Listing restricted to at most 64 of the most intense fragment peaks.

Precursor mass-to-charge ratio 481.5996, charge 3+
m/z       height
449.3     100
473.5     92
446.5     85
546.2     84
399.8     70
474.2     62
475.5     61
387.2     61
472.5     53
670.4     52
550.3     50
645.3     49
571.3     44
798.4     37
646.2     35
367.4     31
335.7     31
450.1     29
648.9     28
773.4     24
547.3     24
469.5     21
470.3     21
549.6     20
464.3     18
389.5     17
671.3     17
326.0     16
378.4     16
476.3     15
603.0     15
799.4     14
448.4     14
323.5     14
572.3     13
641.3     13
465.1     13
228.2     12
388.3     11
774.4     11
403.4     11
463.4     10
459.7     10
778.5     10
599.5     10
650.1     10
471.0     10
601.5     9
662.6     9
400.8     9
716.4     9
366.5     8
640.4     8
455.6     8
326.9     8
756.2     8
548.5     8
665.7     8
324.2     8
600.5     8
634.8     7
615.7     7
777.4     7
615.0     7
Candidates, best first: {"KVEDVVQVGQDVK": "almost certain"}
Molecular formula: C62H107N17O22
Explained intensity: 46%
Protein's organism: Ceratopteris richardii
Precursor neutral mass: 1441.777 Da
Assigned peaks: 546.2 -> y5, 645.3 -> y6, 773.4 -> y7, 387.2 -> y7 2+, 571.3 -> b5, 670.4 -> b6, 335.7 -> b6 2+, 798.4 -> b7, 399.8 -> b7 2+, 449.3 -> b8 2+, 228.2 -> b2 or y2-H2O, 599.5 -> b11 2+ or y11-H2O 2+, 648.9 -> b12 2+ or y12-H2O 2+, 475.5 -> precursor-H2O 3+, 547.3 -> y5 iso1, 572.3 -> b5 iso1, 671.3 -> b6 iso1, 774.4 -> y7 iso1, 799.4 -> b7 iso1

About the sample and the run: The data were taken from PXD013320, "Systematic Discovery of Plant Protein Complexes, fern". Sample from Ceratopteris richardii. Sample conditions: run type: fraction series; material: frond extract; extract: native extract, size exclusion chromatography. Cleaved with trypsin. Note that the instrument was Orbitrap Fusion. Fragment masses are of low resolution, good to about 0.5 m/z.